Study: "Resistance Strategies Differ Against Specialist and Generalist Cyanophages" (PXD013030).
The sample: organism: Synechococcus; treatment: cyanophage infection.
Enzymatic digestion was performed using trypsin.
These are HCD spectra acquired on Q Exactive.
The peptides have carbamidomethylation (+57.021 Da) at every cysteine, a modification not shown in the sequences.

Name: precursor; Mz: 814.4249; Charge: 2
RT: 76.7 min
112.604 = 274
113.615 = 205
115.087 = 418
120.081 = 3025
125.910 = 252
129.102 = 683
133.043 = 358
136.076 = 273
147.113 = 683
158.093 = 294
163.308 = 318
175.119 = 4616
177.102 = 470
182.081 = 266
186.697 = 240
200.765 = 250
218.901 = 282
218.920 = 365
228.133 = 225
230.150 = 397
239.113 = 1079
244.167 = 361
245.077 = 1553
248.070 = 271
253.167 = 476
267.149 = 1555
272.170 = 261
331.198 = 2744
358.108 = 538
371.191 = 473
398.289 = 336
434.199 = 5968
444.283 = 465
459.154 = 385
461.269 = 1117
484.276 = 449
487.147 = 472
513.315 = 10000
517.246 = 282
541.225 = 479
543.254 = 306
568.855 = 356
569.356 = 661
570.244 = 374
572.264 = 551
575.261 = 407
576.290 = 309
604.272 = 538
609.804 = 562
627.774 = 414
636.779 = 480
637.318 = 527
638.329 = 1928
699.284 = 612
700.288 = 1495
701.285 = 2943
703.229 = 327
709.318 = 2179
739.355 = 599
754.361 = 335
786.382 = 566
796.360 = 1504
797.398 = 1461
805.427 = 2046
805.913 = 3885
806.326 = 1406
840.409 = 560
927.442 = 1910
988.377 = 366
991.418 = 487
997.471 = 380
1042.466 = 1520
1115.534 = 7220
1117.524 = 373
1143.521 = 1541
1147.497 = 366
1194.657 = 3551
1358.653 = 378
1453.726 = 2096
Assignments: 158.093 is y1-NH3; 175.119 is y1; 228.133 is int QV; 253.167 is b2-NH3; 371.191 is int LEQ; 398.289 is b3; 434.199 is y4; 513.315 is b4; 805.427 is parent-H2O 2+; 805.913 is parent-NH3 2+; 1115.534 is y10; 1194.657 is b10; 1358.653 is y12; 1453.726 is b13
Sequence: LRKDPLEQVDSGDR [0.90]
Molecular formula: C67H114N22O25
Precursor mass error: +1.7 ppm
Matched intensity: 46%
Backbone bonds with an ion: 5 of 13
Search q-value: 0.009
Order taken from the database: L1-R2, P5-D10, S11-D13